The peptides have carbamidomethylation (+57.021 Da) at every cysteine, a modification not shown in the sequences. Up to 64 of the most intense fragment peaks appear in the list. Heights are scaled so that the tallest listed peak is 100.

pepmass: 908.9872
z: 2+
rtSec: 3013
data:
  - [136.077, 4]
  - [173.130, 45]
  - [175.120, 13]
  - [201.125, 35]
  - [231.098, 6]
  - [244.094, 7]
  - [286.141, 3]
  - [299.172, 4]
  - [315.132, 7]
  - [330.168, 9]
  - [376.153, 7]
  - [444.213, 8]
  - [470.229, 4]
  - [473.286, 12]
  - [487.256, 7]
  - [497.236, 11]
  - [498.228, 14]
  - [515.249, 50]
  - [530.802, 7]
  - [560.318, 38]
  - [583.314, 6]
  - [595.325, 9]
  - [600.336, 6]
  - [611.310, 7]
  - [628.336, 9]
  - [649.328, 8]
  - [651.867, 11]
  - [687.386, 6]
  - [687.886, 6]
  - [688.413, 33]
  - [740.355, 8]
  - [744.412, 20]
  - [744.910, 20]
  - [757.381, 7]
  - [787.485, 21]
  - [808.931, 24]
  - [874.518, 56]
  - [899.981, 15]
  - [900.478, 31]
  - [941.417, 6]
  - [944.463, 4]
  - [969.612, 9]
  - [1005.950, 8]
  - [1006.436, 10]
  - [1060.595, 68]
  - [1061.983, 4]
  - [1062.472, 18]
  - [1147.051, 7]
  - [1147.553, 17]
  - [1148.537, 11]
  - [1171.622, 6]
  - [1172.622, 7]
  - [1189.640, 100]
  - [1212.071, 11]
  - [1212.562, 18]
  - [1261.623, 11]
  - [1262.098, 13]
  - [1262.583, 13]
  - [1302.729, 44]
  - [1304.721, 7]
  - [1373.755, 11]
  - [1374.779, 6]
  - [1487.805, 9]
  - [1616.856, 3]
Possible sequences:
- SLENAIEWSVKSGQIR (prob. 0.99)
Formula: C79H129N23O26
Mass error: +6.6 ppm
Intensity explained: 79%
Species: Homo sapiens
Order taken from the database: S1-L2, G13-I15
Interpreted peaks:
| m/z | ion |
|---|---|
| 173.130 | a2 |
| 175.120 | y1 |
| 201.125 | b2 |
| 244.094 | internal-EN |
| 299.172 | internal-NAI |
| 315.132 | internal-ENA |
| 330.168 | b3 |
| 444.213 | b4 |
| 473.286 | y4 |
| 487.256 | a5 |
| 497.236 | b5-H2O |
| 498.228 | b5-NH3 |
| 515.249 | b5 |
| 530.802 | y9^2+ |
| 560.318 | y5 |
| 595.325 | y10^2+ |
| 600.336 | a6 |
| 611.310 | b6-NH3 |
| 628.336 | b6 |
| 651.867 | y11^2+ |
| 687.386 | y12^2+ |
| 687.886 | y12^2+ isotope |
| 688.413 | y6 |
| 740.355 | b7-NH3 |
| 744.412 | y13^2+ |
| 744.910 | y13^2+ isotope |
| 757.381 | b7 |
| 787.485 | y7 |
| 808.931 | y14^2+ |
| 874.518 | y8 |
| 899.981 | parent-H2O^2+ |
| 900.478 | parent-NH3^2+ |
| 1060.595 | y9 |
| 1171.622 | y10-H2O |
| 1172.622 | y10-NH3 |
| 1189.640 | y10 |
| 1302.729 | y11 |
| 1373.755 | y12 |
| 1487.805 | y13 |
| 1616.856 | y14 |

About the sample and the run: Species sampled: Homo sapiens. Enzyme used for proteolysis: trypsin. Fragmentation technique: HCD.